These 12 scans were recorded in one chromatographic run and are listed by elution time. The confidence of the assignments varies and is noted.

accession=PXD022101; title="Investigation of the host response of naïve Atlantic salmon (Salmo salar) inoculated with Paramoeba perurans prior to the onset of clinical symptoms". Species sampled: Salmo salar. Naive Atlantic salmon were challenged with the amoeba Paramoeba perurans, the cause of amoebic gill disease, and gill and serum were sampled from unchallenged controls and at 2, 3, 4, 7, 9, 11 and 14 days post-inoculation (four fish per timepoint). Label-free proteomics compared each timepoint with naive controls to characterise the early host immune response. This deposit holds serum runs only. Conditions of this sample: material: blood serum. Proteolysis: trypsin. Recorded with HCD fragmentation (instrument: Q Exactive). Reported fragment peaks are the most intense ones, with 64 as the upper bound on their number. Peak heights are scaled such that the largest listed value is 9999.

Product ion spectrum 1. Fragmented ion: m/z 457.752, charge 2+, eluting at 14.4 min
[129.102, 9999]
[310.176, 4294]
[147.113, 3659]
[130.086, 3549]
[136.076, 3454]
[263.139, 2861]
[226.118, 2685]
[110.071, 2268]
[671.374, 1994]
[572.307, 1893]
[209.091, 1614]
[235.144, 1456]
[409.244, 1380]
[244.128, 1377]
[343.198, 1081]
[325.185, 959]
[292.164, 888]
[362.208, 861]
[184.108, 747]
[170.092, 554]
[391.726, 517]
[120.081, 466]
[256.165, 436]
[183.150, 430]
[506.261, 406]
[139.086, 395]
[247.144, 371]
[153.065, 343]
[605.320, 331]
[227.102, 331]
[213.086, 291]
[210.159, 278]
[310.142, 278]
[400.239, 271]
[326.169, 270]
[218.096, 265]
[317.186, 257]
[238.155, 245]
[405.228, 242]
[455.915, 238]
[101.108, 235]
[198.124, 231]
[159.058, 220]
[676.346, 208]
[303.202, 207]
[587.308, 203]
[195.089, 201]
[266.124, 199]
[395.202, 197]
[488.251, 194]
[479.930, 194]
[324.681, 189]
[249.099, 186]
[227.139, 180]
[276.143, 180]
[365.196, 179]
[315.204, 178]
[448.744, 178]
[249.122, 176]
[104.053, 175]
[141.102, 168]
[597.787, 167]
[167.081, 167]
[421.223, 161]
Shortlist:
#1 DKVYVYK (99%)
Modifications: none
Cleavages seen: 6 of 6
Species: Salmo salar
Precursor neutral mass: 913.489 Da
Order not shown by the fragments: none
Identified fragments: 101.108 [K immonium], 129.102 [y1-H2O], 130.086 [y1-NH3], 136.076 [Y immonium], 147.113 [y1], 226.118 [b2-H2O], 227.102 [b2-NH3], 235.144 [internal VY-CO], 244.128 [b2], 263.139 [internal VY], 292.164 [y2-H2O], 310.176 [y2], 315.204 [a3], 325.185 [b3-H2O], 326.169 [b3-NH3], 343.198 [b3], 362.208 [internal VYV], 391.726 [y6-NH3++], 400.239 [y6++], 409.244 [y3], 448.744 [prec-H2O++], 488.251 [b4-H2O], 506.261 [b4], 572.307 [y4], 671.374 [y5]

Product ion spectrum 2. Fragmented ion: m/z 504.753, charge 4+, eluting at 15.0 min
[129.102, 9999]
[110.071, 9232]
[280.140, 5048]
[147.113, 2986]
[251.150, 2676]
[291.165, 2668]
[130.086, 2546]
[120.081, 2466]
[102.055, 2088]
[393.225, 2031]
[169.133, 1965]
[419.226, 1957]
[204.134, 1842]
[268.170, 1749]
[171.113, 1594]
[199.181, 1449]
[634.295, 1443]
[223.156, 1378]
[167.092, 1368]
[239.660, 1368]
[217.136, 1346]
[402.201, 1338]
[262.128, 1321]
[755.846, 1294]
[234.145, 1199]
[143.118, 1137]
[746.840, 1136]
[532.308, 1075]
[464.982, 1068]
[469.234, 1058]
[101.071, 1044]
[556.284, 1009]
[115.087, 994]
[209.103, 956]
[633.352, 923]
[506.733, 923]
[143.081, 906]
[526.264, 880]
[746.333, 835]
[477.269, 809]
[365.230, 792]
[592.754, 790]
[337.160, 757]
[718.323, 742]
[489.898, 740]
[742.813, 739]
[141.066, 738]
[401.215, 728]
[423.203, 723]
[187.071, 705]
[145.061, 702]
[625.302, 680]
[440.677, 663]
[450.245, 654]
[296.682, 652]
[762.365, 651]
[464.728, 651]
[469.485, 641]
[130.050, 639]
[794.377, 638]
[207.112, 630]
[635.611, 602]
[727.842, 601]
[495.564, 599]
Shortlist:
#1 AAHLLGGETDHSH(+57.02)TLQSGK (35%)
#2 AAHLLGGETDH(+57.02)SHTLQSGK (35%)
Same sequence; the site is what is uncertain.
Precursor neutral mass: 2014.983 Da
Identified fragments (first sequence): 101.071 [Q immonium], 102.055 [E immonium], 110.071 [H immonium], 115.087 [a2], 129.102 [y1-H2O], 130.086 [y1-NH3], 143.081 [b2], 143.118 [internal LG-CO], 145.061 [internal SG], 147.113 [y1], 171.113 [internal LG], 187.071 [internal GE], 204.134 [y2], 209.103 [internal AH], 223.156 [internal HL-CO], 251.150 [internal HL], 262.128 [b3-H2O], 280.140 [b3], 291.165 [y3], 365.230 [a4], 393.225 [b4], 401.215 [y4-H2O], 402.201 [y4-NH3], 419.226 [y4], 423.203 [y11+++], 469.234 [y17++++], 469.485 [y17++++ iso1], 495.564 [b14+++], 526.264 [y9++], 532.308 [y5], 625.302 [y17+++], 633.352 [y6], 634.295 [y11++], 718.323 [y13-H2O++], 746.840 [y14-H2O++], 755.846 [y14++]

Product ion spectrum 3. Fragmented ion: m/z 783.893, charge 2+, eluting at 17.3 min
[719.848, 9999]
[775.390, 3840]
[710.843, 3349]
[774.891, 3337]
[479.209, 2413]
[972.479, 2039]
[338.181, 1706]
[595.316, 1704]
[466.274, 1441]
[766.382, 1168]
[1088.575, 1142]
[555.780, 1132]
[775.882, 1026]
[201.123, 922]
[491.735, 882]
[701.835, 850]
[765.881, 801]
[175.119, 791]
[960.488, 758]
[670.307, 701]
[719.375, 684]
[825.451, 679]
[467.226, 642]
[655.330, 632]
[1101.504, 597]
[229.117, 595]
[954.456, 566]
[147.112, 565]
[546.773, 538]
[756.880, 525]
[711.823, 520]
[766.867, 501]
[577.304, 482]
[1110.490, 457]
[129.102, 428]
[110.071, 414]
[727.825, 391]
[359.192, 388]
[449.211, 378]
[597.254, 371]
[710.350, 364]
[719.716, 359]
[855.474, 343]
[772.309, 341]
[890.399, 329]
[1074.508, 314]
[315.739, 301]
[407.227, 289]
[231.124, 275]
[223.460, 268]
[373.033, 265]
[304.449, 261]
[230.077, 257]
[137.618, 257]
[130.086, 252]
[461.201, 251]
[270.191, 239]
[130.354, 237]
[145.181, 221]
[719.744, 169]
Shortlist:
#1 EVLDKHIDEYRK and a sodium ion in place of a proton (+21.982 Da), position not fixed by the fragments (90%)
Species: Salmo salar
Precursor neutral mass: 1565.771 Da
Identified fragments: 110.071 [H immonium], 129.102 [y1-H2O], 130.086 [y1-NH3], 147.112 [y1], 201.123 [a2], 229.117 [b2], 449.211 [internal EYR], 461.201 [b4-H2O], 466.274 [y3], 479.209 [b4], 577.304 [y4-H2O], 595.316 [y4], 701.835 [b11-H2O++], 710.350 [y5], 710.843 [b11++], 719.375 [y11++], 774.891 [prec-H2O++], 775.390 [prec-NH3++], 954.456 [b8-H2O], 960.488 [y7], 972.479 [b8], 1088.575 [y8], 1101.504 [b9]

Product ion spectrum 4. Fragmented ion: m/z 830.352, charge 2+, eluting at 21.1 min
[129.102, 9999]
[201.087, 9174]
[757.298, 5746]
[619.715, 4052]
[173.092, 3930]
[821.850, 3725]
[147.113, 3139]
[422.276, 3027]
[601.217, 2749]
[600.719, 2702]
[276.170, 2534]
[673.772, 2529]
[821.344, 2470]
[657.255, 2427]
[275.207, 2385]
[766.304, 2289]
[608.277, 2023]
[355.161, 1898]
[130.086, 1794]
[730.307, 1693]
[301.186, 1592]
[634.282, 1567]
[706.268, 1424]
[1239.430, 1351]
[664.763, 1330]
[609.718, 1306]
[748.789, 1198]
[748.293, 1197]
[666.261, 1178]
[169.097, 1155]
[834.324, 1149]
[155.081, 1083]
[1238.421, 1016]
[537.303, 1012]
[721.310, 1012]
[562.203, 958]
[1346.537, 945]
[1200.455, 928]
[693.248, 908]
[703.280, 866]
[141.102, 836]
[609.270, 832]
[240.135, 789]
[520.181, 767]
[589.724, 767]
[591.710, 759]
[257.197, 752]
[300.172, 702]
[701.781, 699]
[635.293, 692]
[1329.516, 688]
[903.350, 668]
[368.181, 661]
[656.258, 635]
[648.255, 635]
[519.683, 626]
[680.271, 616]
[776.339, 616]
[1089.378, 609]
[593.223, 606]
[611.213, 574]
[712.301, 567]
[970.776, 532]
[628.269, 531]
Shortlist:
#1 AELPAADQC(+57.02)EDFKK plus a calcium ion in place of two protons (+37.947 Da), site not determined (90%)
Precursor neutral mass: 1658.689 Da
Identified fragments: 129.102 [y1-H2O], 130.086 [y1-NH3], 141.102 [internal PA-CO], 147.113 [y1], 169.097 [internal PA], 173.092 [a2], 201.087 [b2], 240.135 [internal PAA], 257.197 [y2-H2O], 275.207 [y2], 276.170 [internal FK], 422.276 [y3], 537.303 [y4], 589.724 [y9++], 664.763 [y11-H2O++], 673.772 [y11++], 706.268 [b7], 721.310 [y12-H2O++], 730.307 [y12++], 748.293 [b13-H2O++], 748.789 [b13-NH3++], 757.298 [b13++], 821.344 [prec-H2O++], 821.850 [prec-H2O++ iso1], 834.324 [b8], 1238.421 [b11], 1239.430 [b11 iso1], 1329.516 [y11-NH3], 1346.537 [y11]

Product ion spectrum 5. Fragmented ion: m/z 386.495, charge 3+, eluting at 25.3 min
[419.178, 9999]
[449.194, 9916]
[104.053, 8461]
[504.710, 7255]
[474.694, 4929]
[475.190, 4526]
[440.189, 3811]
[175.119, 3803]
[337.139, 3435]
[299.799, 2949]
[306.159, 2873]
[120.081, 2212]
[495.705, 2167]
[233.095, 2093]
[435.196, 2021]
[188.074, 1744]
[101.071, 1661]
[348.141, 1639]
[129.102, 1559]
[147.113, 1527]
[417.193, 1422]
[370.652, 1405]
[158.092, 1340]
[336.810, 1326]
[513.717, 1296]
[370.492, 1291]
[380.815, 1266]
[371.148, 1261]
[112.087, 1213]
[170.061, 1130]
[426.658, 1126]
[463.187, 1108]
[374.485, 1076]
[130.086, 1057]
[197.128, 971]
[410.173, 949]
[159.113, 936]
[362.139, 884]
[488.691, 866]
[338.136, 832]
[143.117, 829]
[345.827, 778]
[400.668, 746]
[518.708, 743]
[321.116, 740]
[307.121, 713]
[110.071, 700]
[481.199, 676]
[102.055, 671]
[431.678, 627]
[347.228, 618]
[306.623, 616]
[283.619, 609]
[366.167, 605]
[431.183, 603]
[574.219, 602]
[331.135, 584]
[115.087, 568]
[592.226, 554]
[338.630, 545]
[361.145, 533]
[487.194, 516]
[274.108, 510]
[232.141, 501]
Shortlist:
#1 MEPVVEEMR, carrying a potassium ion in place of a proton (+37.956 Da) at an undetermined site (90%)
Species: Salmo salar
Precursor neutral mass: 1156.463 Da
Identified fragments: 102.055 [E immonium], 104.053 [M immonium], 112.087 [R-NH3 immonium], 158.092 [y1-NH3], 175.119 [y1], 233.095 [a2], 299.799 [y7+++], 306.159 [y2], 380.815 [prec-NH3+++], 400.668 [y6++], 417.193 [y3-H2O], 435.196 [y3], 440.189 [y7-H2O++], 449.194 [y7++], 504.710 [y8-H2O++], 513.717 [y8++]

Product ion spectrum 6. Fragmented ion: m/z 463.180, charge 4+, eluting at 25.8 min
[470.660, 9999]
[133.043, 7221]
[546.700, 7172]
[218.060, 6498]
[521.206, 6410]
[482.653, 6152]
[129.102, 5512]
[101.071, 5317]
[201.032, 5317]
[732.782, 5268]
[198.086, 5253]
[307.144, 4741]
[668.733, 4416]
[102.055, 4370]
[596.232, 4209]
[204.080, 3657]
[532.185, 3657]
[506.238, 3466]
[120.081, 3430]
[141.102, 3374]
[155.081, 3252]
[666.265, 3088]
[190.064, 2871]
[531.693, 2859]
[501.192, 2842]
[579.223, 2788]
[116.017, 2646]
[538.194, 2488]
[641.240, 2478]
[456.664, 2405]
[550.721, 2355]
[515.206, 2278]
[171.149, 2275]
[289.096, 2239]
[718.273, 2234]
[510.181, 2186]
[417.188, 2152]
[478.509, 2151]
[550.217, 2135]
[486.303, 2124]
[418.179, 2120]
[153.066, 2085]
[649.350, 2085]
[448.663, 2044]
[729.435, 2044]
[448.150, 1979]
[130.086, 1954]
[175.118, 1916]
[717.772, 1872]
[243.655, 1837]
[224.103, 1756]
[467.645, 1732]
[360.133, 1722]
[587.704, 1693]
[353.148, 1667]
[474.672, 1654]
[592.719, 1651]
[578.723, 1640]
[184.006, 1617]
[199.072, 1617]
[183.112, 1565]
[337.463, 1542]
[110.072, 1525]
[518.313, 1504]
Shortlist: no peptide assigned
Precursor neutral mass: 1848.691 Da

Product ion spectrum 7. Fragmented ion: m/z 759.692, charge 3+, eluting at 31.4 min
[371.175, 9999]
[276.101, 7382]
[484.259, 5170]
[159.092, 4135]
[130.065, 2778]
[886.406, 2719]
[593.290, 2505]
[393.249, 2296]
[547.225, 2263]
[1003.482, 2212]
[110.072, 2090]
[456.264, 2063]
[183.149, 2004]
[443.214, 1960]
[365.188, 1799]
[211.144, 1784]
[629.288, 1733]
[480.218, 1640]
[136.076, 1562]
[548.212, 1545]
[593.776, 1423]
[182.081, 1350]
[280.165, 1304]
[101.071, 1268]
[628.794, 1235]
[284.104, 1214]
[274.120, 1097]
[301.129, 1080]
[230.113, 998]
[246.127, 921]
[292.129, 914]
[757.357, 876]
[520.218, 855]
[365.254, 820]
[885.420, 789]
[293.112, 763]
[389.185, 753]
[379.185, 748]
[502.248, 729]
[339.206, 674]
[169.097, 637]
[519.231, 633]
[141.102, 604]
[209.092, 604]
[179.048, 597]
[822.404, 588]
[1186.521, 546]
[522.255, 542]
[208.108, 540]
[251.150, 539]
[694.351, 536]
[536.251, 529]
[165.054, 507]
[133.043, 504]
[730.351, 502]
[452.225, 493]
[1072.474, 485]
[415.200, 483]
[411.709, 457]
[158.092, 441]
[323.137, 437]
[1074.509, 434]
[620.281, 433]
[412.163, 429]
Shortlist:
#1 QPDSHPIQWNAPASSHITQY (60%)
Precursor neutral mass: 2276.054 Da
Identified fragments: 101.071 [a1], 110.072 [H immonium], 136.076 [Y immonium], 159.092 [W immonium], 182.081 [y1], 208.108 [b2-H2O], 209.092 [b2-NH3], 274.120 [b5-H2O++], 292.129 [y2-H2O], 293.112 [y2-NH3], 323.137 [b3-H2O], 379.185 [b7-H2O++], 443.214 [b8-H2O++], 452.225 [b8++], 480.218 [internal PASSH], 502.248 [y9++], 536.251 [b9-H2O++], 547.225 [b5-H2O], 548.212 [b5-NH3], 593.776 [b10-NH3++], 628.794 [b11-H2O++], 629.288 [b11-NH3++], 730.351 [y6-H2O], 757.357 [b7-H2O], 885.420 [b8-H2O], 886.406 [b8-NH3], 1003.482 [y9], 1072.474 [b9-NH3], 1074.509 [y10], 1186.521 [b10-NH3]

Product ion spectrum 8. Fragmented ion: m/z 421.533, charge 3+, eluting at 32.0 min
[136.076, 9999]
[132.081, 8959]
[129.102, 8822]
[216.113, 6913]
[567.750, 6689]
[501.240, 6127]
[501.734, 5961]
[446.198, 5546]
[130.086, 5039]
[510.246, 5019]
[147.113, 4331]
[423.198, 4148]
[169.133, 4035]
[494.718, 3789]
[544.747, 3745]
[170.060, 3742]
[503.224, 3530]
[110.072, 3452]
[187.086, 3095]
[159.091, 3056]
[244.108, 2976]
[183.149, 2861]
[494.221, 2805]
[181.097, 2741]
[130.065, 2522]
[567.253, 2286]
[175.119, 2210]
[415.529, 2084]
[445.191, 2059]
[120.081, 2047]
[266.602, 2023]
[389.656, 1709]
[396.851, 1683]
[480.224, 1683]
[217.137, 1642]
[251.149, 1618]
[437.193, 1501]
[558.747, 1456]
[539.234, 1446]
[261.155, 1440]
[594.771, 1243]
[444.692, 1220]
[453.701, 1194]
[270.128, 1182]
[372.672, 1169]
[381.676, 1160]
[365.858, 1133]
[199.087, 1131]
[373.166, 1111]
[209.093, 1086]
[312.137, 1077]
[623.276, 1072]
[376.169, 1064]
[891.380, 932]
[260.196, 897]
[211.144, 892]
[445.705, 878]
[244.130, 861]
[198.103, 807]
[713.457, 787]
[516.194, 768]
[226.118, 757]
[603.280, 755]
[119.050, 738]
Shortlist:
#1 GWLHELVNEK, carrying a calcium ion in place of two protons (+37.947 Da) at an undetermined site (90%)
Precursor neutral mass: 1261.577 Da
Identified fragments: 110.072 [H immonium], 129.102 [y1-H2O], 130.086 [y1-NH3], 147.113 [y1], 159.091 [W immonium], 187.086 [y3-NH3++], 216.113 [a2], 244.108 [b2], 373.166 [y3-NH3], 376.169 [y6-H2O++], 415.529 [prec-H2O+++], 437.193 [b7++], 444.692 [y7-H2O++], 445.191 [y7-NH3++], 453.701 [y7++], 494.221 [b8++], 501.240 [y8-H2O++], 501.734 [y8-NH3++], 510.246 [y8++], 558.747 [b9++], 594.771 [y9-NH3++], 603.280 [y9++]

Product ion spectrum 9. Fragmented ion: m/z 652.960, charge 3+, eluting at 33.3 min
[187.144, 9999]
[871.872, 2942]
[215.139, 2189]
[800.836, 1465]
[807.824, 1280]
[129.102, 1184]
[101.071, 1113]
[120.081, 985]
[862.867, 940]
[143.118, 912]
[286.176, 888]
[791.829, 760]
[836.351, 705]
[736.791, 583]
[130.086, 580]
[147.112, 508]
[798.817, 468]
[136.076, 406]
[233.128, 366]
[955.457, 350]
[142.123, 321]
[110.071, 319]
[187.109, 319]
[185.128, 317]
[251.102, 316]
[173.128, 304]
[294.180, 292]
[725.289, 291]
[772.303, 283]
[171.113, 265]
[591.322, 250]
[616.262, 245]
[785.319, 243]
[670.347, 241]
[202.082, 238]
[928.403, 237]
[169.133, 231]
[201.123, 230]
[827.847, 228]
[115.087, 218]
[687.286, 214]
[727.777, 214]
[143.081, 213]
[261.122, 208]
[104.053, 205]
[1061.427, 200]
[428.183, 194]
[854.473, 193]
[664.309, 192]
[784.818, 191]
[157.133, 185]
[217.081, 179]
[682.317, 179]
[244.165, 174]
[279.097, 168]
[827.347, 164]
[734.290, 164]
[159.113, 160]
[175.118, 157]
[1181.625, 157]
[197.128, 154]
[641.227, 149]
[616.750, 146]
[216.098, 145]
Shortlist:
#1 TLAAPYAEEYKEQMFK with a calcium ion in place of two protons (+37.947 Da) (unlocalised) (40%)
Precursor neutral mass: 1955.858 Da
Identified fragments: 101.071 [Q immonium], 104.053 [M immonium], 115.087 [internal AA-CO], 120.081 [F immonium], 129.102 [y1-H2O], 130.086 [y1-NH3], 136.076 [Y immonium], 143.081 [internal AA], 147.112 [y1], 157.133 [internal LA-CO], 185.128 [internal LA], 187.144 [a2], 197.128 [b2-H2O], 215.139 [b2], 233.128 [internal PY-CO], 261.122 [internal PY], 286.176 [b3], 294.180 [y2], 664.309 [y5-H2O], 670.347 [b7-H2O], 682.317 [y5], 791.829 [y12-H2O++], 800.836 [y12++], 827.347 [y13-H2O++], 827.847 [y13-NH3++], 836.351 [y13++], 862.867 [y14-H2O++], 871.872 [y14++]

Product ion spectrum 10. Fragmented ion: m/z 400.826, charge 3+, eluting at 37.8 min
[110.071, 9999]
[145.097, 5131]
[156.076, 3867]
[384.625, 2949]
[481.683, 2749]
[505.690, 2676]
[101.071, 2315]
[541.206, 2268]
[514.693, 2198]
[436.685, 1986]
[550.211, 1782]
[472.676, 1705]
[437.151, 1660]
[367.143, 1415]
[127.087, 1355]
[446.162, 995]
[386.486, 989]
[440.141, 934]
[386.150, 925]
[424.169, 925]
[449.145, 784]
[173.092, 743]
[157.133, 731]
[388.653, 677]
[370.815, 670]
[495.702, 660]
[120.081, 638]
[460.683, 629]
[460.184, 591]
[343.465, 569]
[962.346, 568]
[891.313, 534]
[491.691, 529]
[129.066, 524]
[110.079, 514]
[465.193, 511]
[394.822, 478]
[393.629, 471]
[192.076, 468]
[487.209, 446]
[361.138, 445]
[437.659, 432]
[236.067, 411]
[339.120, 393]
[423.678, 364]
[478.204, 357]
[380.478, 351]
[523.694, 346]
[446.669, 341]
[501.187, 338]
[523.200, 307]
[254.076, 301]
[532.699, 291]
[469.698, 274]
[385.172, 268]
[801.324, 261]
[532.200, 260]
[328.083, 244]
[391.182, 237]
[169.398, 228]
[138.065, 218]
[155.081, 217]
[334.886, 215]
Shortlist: unknown
Precursor neutral mass: 1199.456 Da

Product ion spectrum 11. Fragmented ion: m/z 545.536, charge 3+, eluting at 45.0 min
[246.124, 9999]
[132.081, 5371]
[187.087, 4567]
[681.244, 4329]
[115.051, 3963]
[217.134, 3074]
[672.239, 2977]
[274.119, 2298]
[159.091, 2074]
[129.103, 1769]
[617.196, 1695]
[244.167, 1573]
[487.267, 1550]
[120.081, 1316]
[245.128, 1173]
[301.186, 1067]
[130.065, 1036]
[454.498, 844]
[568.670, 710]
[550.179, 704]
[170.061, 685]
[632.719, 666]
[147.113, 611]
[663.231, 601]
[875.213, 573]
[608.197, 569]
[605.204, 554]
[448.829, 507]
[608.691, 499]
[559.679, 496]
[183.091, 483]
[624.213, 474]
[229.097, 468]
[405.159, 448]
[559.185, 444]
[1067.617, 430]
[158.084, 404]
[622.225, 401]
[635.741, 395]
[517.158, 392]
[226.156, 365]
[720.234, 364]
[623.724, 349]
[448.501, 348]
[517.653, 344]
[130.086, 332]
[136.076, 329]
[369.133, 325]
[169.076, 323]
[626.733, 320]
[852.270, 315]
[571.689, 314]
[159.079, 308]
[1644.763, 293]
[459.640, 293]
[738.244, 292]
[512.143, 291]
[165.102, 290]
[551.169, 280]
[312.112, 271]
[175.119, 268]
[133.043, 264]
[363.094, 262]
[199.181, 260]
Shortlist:
#1 SWPFC(+57.02)SDDDWGPK with a potassium ion in place of a proton (+37.956 Da) (unlocalised) (90%)
Species: Salmo salar
Precursor neutral mass: 1633.586 Da
Identified fragments: 120.081 [F immonium], 129.103 [y1-H2O], 130.086 [y1-NH3], 133.043 [C(cam) immonium], 147.113 [y1], 159.091 [W immonium], 217.134 [internal PF-CO], 226.156 [y2-H2O], 244.167 [y2], 245.128 [internal PF], 246.124 [a2], 274.119 [b2], 301.186 [y3], 405.159 [internal PFC(+57.02)], 454.498 [y11+++], 487.267 [y4], 550.179 [y9-H2O++], 559.185 [y9++], 623.724 [y10-H2O++], 624.213 [y10-NH3++], 632.719 [y10++], 672.239 [y11-H2O++], 681.244 [y11++]

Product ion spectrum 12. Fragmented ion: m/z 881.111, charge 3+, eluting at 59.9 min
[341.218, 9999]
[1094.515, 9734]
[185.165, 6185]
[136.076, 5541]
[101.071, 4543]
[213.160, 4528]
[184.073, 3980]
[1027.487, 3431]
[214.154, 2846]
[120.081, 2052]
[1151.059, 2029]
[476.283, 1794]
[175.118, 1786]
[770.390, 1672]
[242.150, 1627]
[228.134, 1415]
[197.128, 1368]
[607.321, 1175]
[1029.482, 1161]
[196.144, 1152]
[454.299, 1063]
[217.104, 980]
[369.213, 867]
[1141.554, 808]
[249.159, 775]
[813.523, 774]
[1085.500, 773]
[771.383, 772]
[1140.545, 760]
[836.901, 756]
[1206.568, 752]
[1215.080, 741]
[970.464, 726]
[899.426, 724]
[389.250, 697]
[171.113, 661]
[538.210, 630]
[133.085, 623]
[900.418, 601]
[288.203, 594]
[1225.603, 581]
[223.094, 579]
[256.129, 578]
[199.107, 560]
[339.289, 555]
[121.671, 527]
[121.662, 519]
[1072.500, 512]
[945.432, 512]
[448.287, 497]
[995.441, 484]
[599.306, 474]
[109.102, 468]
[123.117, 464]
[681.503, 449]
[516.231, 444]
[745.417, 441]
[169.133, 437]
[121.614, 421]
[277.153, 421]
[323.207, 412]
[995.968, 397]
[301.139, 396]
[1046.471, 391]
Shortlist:
#1 LVQLPTTTDSFLYLGAEYMSTIR with a sodium ion in place of a proton (+21.982 Da) (unlocalised) (90%)
Precursor neutral mass: 2640.311 Da
Identified fragments: 101.071 [Q immonium], 120.081 [F immonium], 136.076 [Y immonium], 171.113 [internal LG], 175.118 [y1], 185.165 [a2], 199.107 [internal PT], 213.160 [b2], 214.154 [internal QL-CO], 228.134 [internal VQ], 242.150 [internal QL], 249.159 [internal LY-CO], 277.153 [internal LY], 288.203 [y2], 323.207 [b3-H2O], 341.218 [b3], 389.250 [y3], 454.299 [b4], 476.283 [y4], 538.210 [internal PTTTD(+21.98)], 607.321 [y5], 770.390 [y6], 899.426 [y7], 970.464 [y8], 1027.487 [y9], 1085.500 [y19-H2O++], 1094.515 [y19++], 1151.059 [y20++], 1206.568 [y21-NH3++], 1215.080 [y21++], 1225.603 [b11]